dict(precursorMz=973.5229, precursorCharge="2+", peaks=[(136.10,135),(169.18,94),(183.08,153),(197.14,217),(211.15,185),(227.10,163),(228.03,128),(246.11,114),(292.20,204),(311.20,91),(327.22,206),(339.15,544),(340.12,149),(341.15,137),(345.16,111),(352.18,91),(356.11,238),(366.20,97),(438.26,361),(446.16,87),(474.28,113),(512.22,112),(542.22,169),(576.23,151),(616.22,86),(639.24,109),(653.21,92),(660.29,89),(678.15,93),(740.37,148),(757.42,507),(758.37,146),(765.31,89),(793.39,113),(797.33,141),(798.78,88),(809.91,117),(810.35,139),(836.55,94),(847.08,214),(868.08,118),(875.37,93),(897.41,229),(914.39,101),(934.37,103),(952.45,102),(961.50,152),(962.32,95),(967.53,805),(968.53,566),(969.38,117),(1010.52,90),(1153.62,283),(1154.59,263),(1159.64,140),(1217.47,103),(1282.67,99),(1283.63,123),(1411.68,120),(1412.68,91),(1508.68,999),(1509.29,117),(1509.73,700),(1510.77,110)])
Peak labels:
m/z 169.18: a2
m/z 197.14: b2
m/z 246.11: y2
m/z 292.20: b3-H2O
m/z 327.22: y3-H2O
m/z 345.16: y3
m/z 438.26: b4
m/z 474.28: y4
m/z 660.29: y6
m/z 740.37: y7-NH3
m/z 757.42: y7
m/z 758.37: y7 isotope
m/z 765.31: a7
m/z 793.39: b7
m/z 875.37: y15(2+)
m/z 961.50: b8-H2O
m/z 962.32: b8-H2O isotope
m/z 967.53: y9
m/z 968.53: y9 isotope
m/z 1153.62: y10
m/z 1282.67: y11
m/z 1411.68: y12
m/z 1412.68: y12 isotope
m/z 1508.68: y13
Top candidate: VPLQPEEWPLPSVEVAR (0.99)
Modified residues: none; Elemental formula: C90H140N22O26; Theoretical neutral mass: 1945.0309 Da; Error: +0.2 ppm; Measured neutral mass: 1945.031 Da; Order taken from the database: V1-P2, L3-Q4, P9-L10, S12-V13, A16-R17

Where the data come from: This sample is of Trichodesmium erythraeum IMS101 origin. Sample details: strain: IMS101. The digesting enzyme was trypsin. The experiment used Orbitrap Fusion as its mass spectrometer. Fragment masses are of low resolution, good to about 0.5 m/z.